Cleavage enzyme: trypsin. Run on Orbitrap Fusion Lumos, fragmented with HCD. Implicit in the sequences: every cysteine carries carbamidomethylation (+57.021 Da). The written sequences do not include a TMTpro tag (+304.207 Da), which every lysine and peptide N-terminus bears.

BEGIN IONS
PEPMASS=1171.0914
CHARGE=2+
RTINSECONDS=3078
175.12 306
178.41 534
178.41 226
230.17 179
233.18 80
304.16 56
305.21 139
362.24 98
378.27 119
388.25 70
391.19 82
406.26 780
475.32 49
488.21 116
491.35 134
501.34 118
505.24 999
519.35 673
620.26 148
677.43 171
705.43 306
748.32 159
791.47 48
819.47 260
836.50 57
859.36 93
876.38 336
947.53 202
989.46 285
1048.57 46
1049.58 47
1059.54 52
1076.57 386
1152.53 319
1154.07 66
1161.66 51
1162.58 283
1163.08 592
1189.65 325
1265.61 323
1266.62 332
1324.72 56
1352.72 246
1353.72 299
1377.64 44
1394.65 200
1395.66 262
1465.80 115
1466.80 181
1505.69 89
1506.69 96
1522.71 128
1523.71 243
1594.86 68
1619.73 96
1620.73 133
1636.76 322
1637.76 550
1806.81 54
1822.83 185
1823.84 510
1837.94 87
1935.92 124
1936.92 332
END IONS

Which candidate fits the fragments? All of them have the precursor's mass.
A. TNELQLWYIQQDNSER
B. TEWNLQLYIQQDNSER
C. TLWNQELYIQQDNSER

C (TLWNQELYIQQDNSER).

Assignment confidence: 99%
What each peak is: 505.24 y4, 406.26 b1, 519.35 b2, 1163.08 precursor-17^2 iso1, 1637.76 y13 iso1, 1076.57 b6, 876.38 y7, 1266.62 y10 iso1, 1189.65 b7, 1265.61 y10, 1636.76 y13, 1152.53 y9, 175.12 y1, 705.43 b3, 1353.72 b8 iso1, 989.46 y8, 1162.58 precursor-17^2, 1395.66 y11 iso1, 819.47 b4, 1352.72 b8, 947.53 b5, 1394.65 y11, 1822.83 y14, 1466.80 b9 iso1, 677.43 a3, 748.32 y6, 620.26 y5, 305.21 tag ion, 491.35 a2, 1620.73 y13-17 iso1, 1522.71 y12, 1935.92 y15, 378.27 a1, 501.34 b2-18, 488.21 y4-17, 1465.80 b9, 1506.69 y12-17 iso1, 1619.73 y13-17, 859.36 y7-17, 1505.69 y12-17, 391.19 y3, 304.16 y2, 1324.72 a8, 1059.54 b6-17, 1161.66 a7, 791.47 a4, 1049.58 a6 iso1, 1048.57 a6